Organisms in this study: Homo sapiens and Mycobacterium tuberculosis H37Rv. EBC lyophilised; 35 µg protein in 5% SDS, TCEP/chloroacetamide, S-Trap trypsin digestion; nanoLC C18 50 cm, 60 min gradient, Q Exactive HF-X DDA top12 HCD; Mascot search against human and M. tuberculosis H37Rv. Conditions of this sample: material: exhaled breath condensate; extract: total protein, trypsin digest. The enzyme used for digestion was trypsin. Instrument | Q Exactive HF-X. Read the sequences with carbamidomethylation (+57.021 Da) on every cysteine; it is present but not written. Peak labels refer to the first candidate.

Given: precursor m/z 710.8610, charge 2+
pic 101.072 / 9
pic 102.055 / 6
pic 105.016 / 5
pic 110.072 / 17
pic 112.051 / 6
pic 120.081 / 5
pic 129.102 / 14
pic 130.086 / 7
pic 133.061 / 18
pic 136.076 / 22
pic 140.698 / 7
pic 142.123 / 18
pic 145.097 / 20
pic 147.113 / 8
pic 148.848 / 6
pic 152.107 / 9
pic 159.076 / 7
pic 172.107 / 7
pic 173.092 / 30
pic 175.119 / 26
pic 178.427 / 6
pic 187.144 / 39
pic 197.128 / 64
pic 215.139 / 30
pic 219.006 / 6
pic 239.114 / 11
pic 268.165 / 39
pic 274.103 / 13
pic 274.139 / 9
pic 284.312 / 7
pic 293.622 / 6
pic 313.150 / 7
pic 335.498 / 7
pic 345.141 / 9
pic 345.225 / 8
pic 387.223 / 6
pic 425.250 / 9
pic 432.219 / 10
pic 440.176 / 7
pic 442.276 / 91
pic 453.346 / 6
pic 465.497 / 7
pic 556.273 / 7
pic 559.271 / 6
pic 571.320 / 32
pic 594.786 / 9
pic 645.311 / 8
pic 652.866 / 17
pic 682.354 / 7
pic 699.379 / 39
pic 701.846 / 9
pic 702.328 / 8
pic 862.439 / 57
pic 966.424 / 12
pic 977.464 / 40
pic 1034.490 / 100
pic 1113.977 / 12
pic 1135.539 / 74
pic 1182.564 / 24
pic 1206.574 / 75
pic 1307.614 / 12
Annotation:
- 101.072: imm(Q)
- 102.055: imm(E)
- 136.076: imm(Y)
- 145.097: internal-TA-CO
- 159.076: internal-TG
- 173.092: internal-TA
- 175.119: y1
- 187.144: a2
- 197.128: b2-H2O
- 215.139: b2
- 268.165: b3-H2O
- 274.103: internal-TGD
- 274.139: internal-TAT
- 345.141: internal-ATGD
- 345.225: y3
- 387.223: b4
- 425.250: y4-NH3
- 442.276: y4
- 559.271: b6
- 571.320: y5
- 594.786: y11-H2O 2+
- 645.311: y12-H2O 2+
- 682.354: y6-NH3
- 699.379: y6
- 701.846: precursor-H2O 2+
- 862.439: y7
- 977.464: y8
- 1034.490: y9
- 1135.539: y10
- 1206.574: y11
- 1307.614: y12
Match: LTATGDYQEPGLR (confidence 90%)
PTMs: none
Molecular formula: C61H97N17O22
Calculated monoisotopic mass: 1419.6994 Da
Bond coverage: 11 of 12
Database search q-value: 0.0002
From protein: Peroxynitrite isomerase 2 (Rv0813c, P9WFG9)
Protein's organism: Mycobacterium tuberculosis
Observed mass: 1419.707 Da
Order taken from the database: G11-L12